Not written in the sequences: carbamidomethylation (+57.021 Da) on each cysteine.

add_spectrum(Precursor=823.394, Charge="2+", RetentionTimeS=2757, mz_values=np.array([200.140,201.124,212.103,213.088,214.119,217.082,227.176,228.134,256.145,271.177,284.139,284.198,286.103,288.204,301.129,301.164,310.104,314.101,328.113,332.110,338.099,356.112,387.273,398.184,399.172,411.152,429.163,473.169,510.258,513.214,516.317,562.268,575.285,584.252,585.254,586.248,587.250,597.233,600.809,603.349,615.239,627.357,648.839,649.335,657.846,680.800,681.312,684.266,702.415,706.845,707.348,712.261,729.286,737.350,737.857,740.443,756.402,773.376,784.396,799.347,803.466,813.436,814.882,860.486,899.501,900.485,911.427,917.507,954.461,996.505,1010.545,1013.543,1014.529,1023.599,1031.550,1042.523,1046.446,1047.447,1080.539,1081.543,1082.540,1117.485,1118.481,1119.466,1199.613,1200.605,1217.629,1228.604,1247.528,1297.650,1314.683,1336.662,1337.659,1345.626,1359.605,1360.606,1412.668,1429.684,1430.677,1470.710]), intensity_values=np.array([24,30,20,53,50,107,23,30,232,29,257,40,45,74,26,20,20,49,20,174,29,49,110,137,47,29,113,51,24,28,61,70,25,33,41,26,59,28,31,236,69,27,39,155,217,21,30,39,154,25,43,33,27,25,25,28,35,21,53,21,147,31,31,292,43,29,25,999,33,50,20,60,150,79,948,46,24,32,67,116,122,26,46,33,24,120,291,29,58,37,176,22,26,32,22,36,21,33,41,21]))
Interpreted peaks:
| m/z | ion |
|---|---|
| 288.20 | y2+ +LR |
| 387.27 | y3+ +V |
| 516.32 | y4+ +E |
| 603.35 | y5+ +S |
| 702.42 | y6+ +V |
| 803.47 | y7+ +T |
| 860.49 | y8+ +G |
| 917.51 | y9+ +G |
| 1031.55 | y10+ +N |
| 1217.63 | y11+ +W |
| 1314.68 | y12+ +P |
| 657.85 | y12++ |
| 217.08 | b2+ +TD |
| 332.11 | b3+ +D |
| 429.16 | b4+ +P |
| 615.24 | b5+ +W |
| 729.29 | b6+ +N |
| 271.18 | y2-NH3+ |
| 899.50 | y9-H2O+ |
| 900.49 | y9-NH3+ |
| 1013.54 | y10-H2O+ |
| 1014.53 | y10-NH3+ |
| 1199.61 | y11-H2O+ |
| 1200.61 | y11-NH3+ |
| 600.81 | y11-NH3++ |
| 1297.65 | y12-NH3+ |
| 648.84 | y12-H2O++ |
| 649.34 | y12-NH3++ |
| 706.85 | y13-NH3++ |
| 314.10 | b3-H2O+ |
| 411.15 | b4-H2O+ |
| 597.23 | b5-H2O+ |
| 712.26 | b6-NH3+ |
| 587.25 | a5+ |
| 814.88 | p-NH3++ |
| 201.12 | int. TV |
| 213.09 | int. DP |
| 256.15 | int. PW-CO |
| 284.14 | int. PW |
| 301.13 | int. WN |
| 328.11 | int. DDP |
| 398.18 | int. PWN |
| 513.21 | int. DPWN |
Ranking:
- TDDPWNGGTVSEVLR, probability 99%
Modified residues: none
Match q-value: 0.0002
Neutral mass: 1644.773 Da
Stretches of unproven order: T1-D2, L14-R15

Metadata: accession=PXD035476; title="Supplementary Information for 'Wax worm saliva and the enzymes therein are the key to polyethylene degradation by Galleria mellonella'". Organism: Galleria mellonella. Conditions of this sample: material: saliva; time: larva; medium: beeswax. Digest: trypsin. The peptides were measured on Q Exactive HF.